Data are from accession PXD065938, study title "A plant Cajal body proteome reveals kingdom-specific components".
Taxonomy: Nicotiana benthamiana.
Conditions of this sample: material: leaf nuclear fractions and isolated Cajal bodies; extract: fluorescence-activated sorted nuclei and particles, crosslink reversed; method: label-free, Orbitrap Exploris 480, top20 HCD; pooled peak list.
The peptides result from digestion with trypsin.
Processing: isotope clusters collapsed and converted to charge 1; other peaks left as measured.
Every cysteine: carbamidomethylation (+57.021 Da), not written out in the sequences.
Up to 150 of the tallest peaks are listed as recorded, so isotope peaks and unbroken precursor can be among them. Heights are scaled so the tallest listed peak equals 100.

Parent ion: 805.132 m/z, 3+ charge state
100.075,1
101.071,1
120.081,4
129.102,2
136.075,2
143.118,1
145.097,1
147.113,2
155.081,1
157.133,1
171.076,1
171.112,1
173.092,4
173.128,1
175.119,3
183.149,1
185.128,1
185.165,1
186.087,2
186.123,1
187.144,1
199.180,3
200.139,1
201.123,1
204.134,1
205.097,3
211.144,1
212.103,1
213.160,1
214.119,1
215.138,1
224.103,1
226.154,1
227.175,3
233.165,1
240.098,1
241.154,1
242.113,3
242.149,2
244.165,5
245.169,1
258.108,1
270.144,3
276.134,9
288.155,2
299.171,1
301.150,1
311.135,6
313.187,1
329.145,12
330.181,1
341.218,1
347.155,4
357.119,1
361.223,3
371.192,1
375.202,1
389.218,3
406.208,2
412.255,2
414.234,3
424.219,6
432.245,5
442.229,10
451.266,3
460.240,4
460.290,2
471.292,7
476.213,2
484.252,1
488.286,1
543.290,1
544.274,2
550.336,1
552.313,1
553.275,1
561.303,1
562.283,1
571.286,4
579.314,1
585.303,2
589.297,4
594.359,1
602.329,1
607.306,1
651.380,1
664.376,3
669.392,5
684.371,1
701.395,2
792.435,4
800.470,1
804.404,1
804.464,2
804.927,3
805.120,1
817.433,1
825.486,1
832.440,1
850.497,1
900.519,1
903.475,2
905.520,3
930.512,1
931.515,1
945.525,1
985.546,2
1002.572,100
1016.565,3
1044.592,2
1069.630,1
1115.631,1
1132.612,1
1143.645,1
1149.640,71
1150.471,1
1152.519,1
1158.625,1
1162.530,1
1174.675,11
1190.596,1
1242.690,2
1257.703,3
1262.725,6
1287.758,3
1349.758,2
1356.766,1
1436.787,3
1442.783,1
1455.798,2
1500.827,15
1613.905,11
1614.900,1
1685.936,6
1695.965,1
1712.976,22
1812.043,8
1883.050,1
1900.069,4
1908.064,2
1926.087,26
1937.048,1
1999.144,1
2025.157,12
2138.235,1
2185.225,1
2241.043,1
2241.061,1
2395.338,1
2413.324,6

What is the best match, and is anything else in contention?
FGALVNVVIPRPNPNGVPTPGLGK
Estimated probability: 0.99

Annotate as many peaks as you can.
120.081 is immonium F, 129.102 is y1-H2O+, 147.113 is y1+, 186.123 is y2-H2O+, 204.134 is y2+, 205.097 is b2+, 242.149 is int(GAL), 276.134 is b3+, 313.187 is int(VNV), 341.218 is int(GALV), 361.223 is a4+, 389.218 is b4+, 412.255 is int(VNVV), 460.290 is a5+, 471.292 is y5+, 488.286 is b5+, 585.303 is b6-NH3+, 602.329 is b6+, 651.380 is y7-H2O+, 669.392 is y7+, 684.371 is b7-NH3+, 701.395 is b7+, 800.470 is b8+, 825.486 is y9+, 1069.630 is y21++, 1132.612 is y12-H2O+, 1500.827 is y15+, 1613.905 is y16+, 1614.900 is y16+ M+1, 1695.965 is y17-NH3+, 1712.976 is y17+, 1812.043 is y18+, 1908.064 is y19-H2O+, 1926.087 is y19+, 2025.157 is y20+, 2138.235 is y21+

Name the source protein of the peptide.
Splicing factor U2af large subunit (LOC104240831, A0A1U7XSX2, Nicotiana sylvestris), residues 485 to 508; number of other genes with the same peptide: 2.

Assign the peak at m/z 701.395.
The peak at m/z 701.395 belongs to b7+, i.e. the first 7 residues (FGALVNV), charge 1+.

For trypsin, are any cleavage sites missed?
None present.

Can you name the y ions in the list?
y1, y2, y5, y7, y9, y15, y16, y17, y18, y19, y20 and y21.